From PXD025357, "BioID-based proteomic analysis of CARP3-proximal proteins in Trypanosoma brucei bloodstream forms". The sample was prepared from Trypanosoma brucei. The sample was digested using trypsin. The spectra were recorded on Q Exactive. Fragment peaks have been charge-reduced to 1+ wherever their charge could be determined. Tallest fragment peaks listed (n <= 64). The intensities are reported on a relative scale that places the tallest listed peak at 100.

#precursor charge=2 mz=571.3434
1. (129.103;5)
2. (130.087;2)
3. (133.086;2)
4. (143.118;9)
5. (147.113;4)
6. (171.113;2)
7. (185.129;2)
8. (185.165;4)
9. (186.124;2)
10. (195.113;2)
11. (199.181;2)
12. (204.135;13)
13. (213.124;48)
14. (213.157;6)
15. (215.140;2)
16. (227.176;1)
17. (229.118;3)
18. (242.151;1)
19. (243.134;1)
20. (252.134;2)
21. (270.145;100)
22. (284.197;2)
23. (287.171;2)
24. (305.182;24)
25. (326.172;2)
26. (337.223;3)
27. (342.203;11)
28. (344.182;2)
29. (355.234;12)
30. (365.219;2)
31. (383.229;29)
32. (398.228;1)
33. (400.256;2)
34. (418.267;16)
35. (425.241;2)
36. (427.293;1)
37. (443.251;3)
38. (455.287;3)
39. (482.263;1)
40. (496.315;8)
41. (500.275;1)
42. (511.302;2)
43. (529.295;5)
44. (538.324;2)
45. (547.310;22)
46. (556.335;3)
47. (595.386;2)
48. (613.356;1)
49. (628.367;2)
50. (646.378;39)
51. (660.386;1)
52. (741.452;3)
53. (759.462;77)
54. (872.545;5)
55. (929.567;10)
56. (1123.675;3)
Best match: (+27.99)-LAGILVELTGK (good, 85%); another sequence or form (speculative, 15%)
Chemical formula: C52H92N12O16
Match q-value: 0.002
From protein: Bifunctional ligase/repressor BirA (birA, P06709)
Protein positions: 184-194
Residues the ladder does not order: L1-A2
Matched peaks:
129.103	y1-18
130.087	y1-17
143.118	internal GI-28
147.113	y1
171.113	internal GI
185.129	a2
186.124	y2-18
195.113	b2-18
199.181	internal IL-28
204.135	y2
213.124	b2
215.140	internal LT
227.176	internal IL
229.118	internal VE
242.151	a3
243.134	internal EL
252.134	b3-18
270.145	b3
284.197	internal GIL
287.171	y3-18
305.182	y3
326.172	internal ELT-18
342.203	internal LVE
344.182	internal ELT
355.234	a4
365.219	b4-18
383.229	b4
400.256	y4-18
418.267	y4
443.251	internal VELT
455.287	internal ILVE
496.315	b5
529.295	y5-18
547.310	y5
595.386	b6
628.367	y6-18
646.378	y6
741.452	y7-18
759.462	y7
872.545	y8
929.567	y9